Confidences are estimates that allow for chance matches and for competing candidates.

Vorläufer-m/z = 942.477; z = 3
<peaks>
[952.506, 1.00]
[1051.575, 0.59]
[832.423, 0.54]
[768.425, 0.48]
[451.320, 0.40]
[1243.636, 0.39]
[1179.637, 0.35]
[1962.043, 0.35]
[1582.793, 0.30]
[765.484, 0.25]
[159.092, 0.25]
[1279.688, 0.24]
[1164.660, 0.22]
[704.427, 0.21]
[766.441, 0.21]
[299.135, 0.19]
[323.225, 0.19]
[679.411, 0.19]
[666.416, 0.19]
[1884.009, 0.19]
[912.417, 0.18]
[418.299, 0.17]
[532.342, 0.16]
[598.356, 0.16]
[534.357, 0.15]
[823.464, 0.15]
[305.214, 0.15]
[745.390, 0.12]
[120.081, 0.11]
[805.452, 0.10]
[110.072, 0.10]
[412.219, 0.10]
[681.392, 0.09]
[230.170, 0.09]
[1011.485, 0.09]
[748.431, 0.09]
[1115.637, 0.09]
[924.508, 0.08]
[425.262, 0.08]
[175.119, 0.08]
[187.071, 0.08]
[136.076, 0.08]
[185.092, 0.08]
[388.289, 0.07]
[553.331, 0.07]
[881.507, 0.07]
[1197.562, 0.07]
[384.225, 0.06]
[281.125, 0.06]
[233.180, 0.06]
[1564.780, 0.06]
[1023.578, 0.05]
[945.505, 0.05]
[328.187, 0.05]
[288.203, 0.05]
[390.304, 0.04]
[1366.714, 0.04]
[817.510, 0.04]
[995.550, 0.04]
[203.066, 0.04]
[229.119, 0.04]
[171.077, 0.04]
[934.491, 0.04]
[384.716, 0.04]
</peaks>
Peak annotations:
m/z 451.320: y1+ +K(tmtpro)
m/z 598.356: y2+ +M(ox)
m/z 745.390: y3+ +M(ox)
m/z 832.423: y4+ +S
m/z 945.505: y5+ +I
m/z 1243.636: y8+ +PSN
m/z 418.299: b1+ +(tmtpro)-L
m/z 532.342: b2+ +N
m/z 679.411: b3+ +F
m/z 766.441: b4+ +S
m/z 823.464: b5+ +G
m/z 952.506: b6+ +E
m/z 1051.575: b7+ +V
m/z 1164.660: b8+ +L
m/z 1279.688: b9+ +D
m/z 1366.714: b10+ +S
m/z 1582.793: b12+ +TD
m/z 534.357: y2-CH4SO+
m/z 681.392: y3-CH4SO+
m/z 768.425: y4-CH4SO+
m/z 881.507: y5-CH4SO+
m/z 995.550: y6-CH4SO+
m/z 1179.637: y8-CH4SO+
m/z 748.431: b4-H2O+
m/z 805.452: b5-H2O+
m/z 934.491: b6-H2O+
m/z 1564.780: b12-H2O+
m/z 390.304: a1+
m/z 924.508: a6+
m/z 1023.578: a7+
m/z 185.092: internal PS
m/z 187.071: internal GE
m/z 203.066: internal DS
m/z 229.119: internal EV
m/z 281.125: internal PSN-H2O
m/z 299.135: internal PSN
m/z 328.187: internal VLD
m/z 412.219: internal PSNI
m/z 120.081: Imm-F
m/z 305.214: whole tag
Candidates:
1. (tmtpro)-LNFSGEVLDSTDPSNISM(ox)M(ox)K(tmtpro): 99%
Molecular formula: C108[13C]14H199N25[15N]4O42S2
Protein match: NLR family member X1 (NLRX1, A0A9F2R7V6)
Protein positions: 425-444
Species: Python bivittatus
Measured neutral mass: 2824.409 Da
Order not fixed by the main ion series: T11-D12, P13-N15

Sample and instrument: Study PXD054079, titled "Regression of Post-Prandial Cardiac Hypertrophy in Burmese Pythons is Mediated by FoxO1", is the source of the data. Sample origin: Python bivittatus. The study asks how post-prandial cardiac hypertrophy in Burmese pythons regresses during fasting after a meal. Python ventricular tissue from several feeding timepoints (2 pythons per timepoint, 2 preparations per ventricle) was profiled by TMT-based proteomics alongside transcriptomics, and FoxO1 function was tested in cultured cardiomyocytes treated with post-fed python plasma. Recorded for this sample: material: heart ventricle tissue; mixed: pooled feeding timepoints (TMT multiplex). Protease for the digest: trypsin. The mass spectrometer was Q Exactive HF-X. These are deconvoluted peaks, so an ion of higher charge, the precursor included, can appear at its 1+ m/z.